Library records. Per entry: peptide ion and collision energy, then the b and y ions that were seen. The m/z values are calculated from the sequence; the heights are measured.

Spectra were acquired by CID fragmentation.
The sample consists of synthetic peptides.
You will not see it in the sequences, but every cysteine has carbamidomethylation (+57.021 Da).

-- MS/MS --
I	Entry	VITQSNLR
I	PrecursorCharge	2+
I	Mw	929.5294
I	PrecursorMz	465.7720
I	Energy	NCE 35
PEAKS
175.119 ... 6 (y1) / 213.160 ... 28 (b2) /
288.203 ... 4 (y2) / 314.207 ... 6 (b3) /
359.696 ... 41 (y6^2) / 402.246 ... 6 (y3) /
416.238 ... 6 (y7^2) / 442.266 ... 6 (b4) /
489.278 ... 23 (y4) / 529.298 ... 3 (b5) /
617.337 ... 13 (y5) / 643.341 ... 1 (b6) /
718.384 ... 100 (y6) / 756.425 ... 3 (b7) /
831.468 ... 1 (y7)

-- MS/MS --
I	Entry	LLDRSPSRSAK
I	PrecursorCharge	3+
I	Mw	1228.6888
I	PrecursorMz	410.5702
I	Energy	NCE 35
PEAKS
147.113 ... 2 (y1) / 227.175 ... 7 (b2) /
323.188 ... 2 (y6^2) / 342.202 ... 7 (b3) /
366.704 ... 1 (y7^2) / 385.214 ... 3 (b7^2) /
444.754 ... 24 (y8^2) / 502.268 ... 100 (y9^2) /
506.780 ... 4 (b9^2) / 542.299 ... 32 (b10^2) /
548.315 ... 2 (y5) / 558.810 ... 79 (y10^2) /
585.336 ... 1 (b5) / 645.368 ... 1 (y6)

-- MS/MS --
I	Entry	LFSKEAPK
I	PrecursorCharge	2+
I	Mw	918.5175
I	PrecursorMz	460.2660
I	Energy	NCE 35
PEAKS
147.113 ... 2 (y1) / 244.166 ... 8 (y2) /
261.160 ... 16 (b2) / 315.203 ... 11 (y3) /
330.190 ... 9 (y6^2) / 348.192 ... 3 (b3) /
403.724 ... 40 (y7^2) / 444.245 ... 8 (y4) /
476.287 ... 2 (b4) / 572.340 ... 8 (y5) /
605.329 ... 7 (b5) / 659.372 ... 100 (y6) /
676.366 ... 10 (b6) / 773.419 ... 4 (b7) /
806.441 ... 9 (y7)

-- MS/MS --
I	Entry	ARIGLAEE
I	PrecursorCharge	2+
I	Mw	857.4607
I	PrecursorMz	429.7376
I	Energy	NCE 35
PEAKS
148.060 ... 34 (y1) / 228.146 ... 15 (b2) /
277.103 ... 18 (y2) / 291.690 ... 3 (b6^2) /
341.230 ... 5 (b3) / 348.140 ... 21 (y3) /
356.211 ... 34 (b7^2) / 394.219 ... 2 (y7^2) /
398.251 ... 9 (b4) / 461.224 ... 3 (y4) /
511.335 ... 38 (b5) / 518.246 ... 3 (y5) /
582.372 ... 54 (b6) / 631.330 ... 25 (y6) /
711.415 ... 100 (b7)